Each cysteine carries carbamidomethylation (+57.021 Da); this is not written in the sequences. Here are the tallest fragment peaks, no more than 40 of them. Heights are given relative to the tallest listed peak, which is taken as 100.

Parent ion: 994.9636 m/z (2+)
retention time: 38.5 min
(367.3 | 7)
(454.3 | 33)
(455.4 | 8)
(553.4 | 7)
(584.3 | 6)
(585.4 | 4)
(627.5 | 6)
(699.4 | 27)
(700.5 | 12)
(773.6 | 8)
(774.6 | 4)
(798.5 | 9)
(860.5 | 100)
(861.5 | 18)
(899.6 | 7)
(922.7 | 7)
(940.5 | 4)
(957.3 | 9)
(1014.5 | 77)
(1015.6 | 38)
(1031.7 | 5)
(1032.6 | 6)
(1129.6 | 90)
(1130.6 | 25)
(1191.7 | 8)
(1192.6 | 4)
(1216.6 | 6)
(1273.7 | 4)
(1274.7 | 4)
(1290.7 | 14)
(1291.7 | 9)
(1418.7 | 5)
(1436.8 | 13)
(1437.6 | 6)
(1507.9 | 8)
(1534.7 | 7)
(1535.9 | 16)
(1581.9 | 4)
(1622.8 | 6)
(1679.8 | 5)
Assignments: {"y3 +GYK": 367.3, "y4 +S": 454.3, "y5 +V": 553.4, "y7 +GY": 773.6, "y8 +S": 860.5, "y11 +TDN[Deamidated]": 1191.7, "y12 +V": 1290.7, "y14 +ED": 1534.7, "b5": 455.4, "b6 +E": 584.3, "b7 +D": 699.4, "b8 +V": 798.5, "b9 +T": 899.6, "b10 +D": 1014.5, "b11 +N[Deamidated]": 1129.6, "b12 +S": 1216.6, "b14 +GY": 1436.8, "b15 +V": 1535.9, "b16 +S": 1622.8, "b17 +G": 1679.8, "b14-H2O": 1418.7, "b7 isotope": 700.5, "y7 isotope": 774.6, "y8 isotope": 861.5, "b10 isotope": 1015.6, "b11 isotope": 1130.6, "y11 isotope": 1192.6, "y12 isotope": 1291.7, "b14 isotope": 1437.6}
Peptide: GIAGREDVTDN[Deamidated]SGYVSGYK 0.99
Mods: deamidation on N11; Calculated monoisotopic mass: 1987.9123 Da; Precursor error: +0.2 ppm; Share of listed intensity explained: 90%; Bond coverage: 12 of 18; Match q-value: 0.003; Source protein: Tubulin polymerization promoting protein family member 2 (TPPP2, A0A8D0QLY7); Observed mass: 1987.913 Da

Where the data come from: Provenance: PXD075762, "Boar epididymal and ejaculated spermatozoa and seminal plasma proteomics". In terms of species, the sample is from Sus scrofa domesticus. The study characterises the proteomes of boar epididymal spermatozoa, ejaculated spermatozoa and seminal plasma to identify seminal plasma proteins bound to ejaculated sperm. Pooled samples from several boars were separated by SDS-PAGE into 20 gel bands each, and each band was analysed by nanoLC-MS/MS, in technical triplicate for the sperm samples. Experimental condition: strain: Pietrain; material: epididymal spermatozoa; health: mature fertile; fraction: gel band 16; extract: SDS extraction, SDS-PAGE in-gel tryptic digest. Digestion enzyme: trypsin. The spectra come from LTQ Orbitrap Velos, and fragmentation was by CID. MS2 resolution: low (0.5 m/z tolerance).